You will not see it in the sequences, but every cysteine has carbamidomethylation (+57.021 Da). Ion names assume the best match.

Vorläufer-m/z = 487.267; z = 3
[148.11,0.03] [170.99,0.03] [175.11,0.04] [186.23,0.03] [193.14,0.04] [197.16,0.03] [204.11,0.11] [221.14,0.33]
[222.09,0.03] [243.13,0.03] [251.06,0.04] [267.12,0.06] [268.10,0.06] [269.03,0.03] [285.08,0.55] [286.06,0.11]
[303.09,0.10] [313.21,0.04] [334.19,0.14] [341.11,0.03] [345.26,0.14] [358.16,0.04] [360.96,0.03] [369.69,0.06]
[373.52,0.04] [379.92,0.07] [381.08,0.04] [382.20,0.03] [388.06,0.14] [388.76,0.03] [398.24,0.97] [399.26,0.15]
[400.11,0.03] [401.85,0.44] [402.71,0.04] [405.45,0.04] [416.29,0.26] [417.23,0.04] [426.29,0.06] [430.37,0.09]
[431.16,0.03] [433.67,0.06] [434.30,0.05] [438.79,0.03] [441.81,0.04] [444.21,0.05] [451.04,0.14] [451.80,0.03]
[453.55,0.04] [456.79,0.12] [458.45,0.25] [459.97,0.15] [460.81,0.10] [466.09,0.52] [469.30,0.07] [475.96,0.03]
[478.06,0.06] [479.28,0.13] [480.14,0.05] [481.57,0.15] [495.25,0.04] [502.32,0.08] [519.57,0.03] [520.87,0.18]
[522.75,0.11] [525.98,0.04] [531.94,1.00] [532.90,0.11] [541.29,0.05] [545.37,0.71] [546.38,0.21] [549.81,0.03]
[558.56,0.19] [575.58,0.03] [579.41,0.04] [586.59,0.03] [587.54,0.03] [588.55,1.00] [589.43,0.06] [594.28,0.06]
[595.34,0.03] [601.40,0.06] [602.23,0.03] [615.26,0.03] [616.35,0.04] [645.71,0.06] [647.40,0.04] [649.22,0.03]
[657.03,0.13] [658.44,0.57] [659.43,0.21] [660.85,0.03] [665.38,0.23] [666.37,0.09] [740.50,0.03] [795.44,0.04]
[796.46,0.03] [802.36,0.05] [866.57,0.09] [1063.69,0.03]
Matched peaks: 175.11 is y1 | 345.26 is y3 | 416.29 is y4 | 545.37 is y5 | 658.44 is y6 | 795.44 is y7 | 866.57 is y8 | 531.94 is y10++ | 588.55 is y11++ | 657.03 is y12++ | 285.08 is b2 | 495.25 is b4 | 594.28 is b5 | 665.38 is b6 | 802.36 is b7 | 401.85 is b7++ | 458.45 is b8++ | 558.56 is b10++ | 267.12 is b2-H2O | 398.24 is b3 or y7++ | 522.75 is b9++ or y10-H2O++ | 481.57 is parent-H2O+++ | 417.23 is y4 M+1 | 546.38 is y5 M+1 | 595.34 is b5 M+1 | 659.43 is y6 M+1 | 666.37 is b6 M+1
ID: M(+15.99)HLPVAHLEAGLR - 99%
Modifications: oxidation on M1
Chemical formula: C64H106N20O17S
Calculated mass: 1458.7766 Da
Bond coverage: 11 of 12

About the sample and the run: The sample is from Cutibacterium granulosum DSM 20700. Peptides were produced with trypsin as the protease. The fragmentation method was CID, and the measurements were made on Orbitrap Fusion Lumos. Fragment tolerance: 0.5 m/z.